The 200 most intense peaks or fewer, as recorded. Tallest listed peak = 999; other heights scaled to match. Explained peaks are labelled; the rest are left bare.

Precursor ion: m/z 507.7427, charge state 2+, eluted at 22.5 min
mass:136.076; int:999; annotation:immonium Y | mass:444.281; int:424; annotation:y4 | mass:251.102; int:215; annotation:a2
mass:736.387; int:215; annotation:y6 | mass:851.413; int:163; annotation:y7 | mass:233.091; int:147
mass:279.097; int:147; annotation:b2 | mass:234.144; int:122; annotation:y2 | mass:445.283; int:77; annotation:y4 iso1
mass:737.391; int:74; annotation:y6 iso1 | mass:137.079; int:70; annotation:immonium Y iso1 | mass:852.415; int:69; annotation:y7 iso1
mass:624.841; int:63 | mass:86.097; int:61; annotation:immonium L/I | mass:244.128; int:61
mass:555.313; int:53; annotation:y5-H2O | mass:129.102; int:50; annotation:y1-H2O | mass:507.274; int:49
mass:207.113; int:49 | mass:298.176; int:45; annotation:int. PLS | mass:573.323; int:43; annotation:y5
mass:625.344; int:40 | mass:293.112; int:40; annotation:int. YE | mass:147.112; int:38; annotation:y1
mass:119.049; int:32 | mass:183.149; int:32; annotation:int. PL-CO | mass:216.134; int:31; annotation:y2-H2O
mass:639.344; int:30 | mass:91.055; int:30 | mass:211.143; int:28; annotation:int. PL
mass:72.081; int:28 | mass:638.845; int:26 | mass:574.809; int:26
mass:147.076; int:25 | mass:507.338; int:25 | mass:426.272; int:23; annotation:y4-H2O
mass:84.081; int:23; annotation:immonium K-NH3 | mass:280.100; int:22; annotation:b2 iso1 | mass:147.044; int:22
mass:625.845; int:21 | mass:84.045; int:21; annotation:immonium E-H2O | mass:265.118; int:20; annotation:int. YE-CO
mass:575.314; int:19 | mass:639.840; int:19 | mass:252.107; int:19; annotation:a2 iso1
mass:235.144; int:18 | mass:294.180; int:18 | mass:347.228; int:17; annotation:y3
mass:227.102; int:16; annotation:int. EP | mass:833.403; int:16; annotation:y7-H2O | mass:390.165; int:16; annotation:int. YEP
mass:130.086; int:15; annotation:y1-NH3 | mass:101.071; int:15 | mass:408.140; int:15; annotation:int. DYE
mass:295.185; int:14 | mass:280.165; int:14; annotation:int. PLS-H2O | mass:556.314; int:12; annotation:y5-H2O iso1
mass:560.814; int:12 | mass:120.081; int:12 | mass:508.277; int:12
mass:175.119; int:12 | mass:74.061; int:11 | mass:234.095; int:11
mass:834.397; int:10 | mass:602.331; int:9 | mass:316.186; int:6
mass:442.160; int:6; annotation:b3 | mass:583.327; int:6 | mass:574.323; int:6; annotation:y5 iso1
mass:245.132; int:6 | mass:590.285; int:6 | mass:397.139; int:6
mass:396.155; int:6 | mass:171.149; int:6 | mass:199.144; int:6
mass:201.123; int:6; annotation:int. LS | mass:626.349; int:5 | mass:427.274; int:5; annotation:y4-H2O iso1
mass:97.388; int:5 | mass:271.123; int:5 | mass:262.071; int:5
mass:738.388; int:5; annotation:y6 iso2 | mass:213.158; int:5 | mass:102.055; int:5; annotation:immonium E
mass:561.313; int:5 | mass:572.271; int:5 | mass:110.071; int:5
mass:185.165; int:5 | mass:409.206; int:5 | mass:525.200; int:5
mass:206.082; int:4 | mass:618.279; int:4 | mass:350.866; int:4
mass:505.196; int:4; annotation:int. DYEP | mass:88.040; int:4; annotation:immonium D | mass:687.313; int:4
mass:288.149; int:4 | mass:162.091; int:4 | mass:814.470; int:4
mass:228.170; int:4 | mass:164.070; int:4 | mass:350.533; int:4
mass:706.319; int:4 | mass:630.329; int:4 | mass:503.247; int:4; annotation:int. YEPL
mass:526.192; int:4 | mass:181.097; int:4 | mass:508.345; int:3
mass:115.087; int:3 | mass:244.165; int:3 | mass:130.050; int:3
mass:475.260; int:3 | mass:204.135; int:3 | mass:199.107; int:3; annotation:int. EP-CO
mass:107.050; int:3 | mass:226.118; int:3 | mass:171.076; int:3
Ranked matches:
1. YDYEPLSK, very high, 99%
Mods: none; Calculated monoisotopic mass: 1013.4706 Da; Explained intensity: 76%; Bond coverage: 7 of 7; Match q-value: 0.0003; Measured neutral mass: 1013.471 Da

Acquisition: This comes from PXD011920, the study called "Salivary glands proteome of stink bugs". Experimental condition: material: salivary glands (mature females); extract: soluble protein, trypsin digest. The protein sample was treated with trypsin for digestion. Acquired on Q Exactive Plus.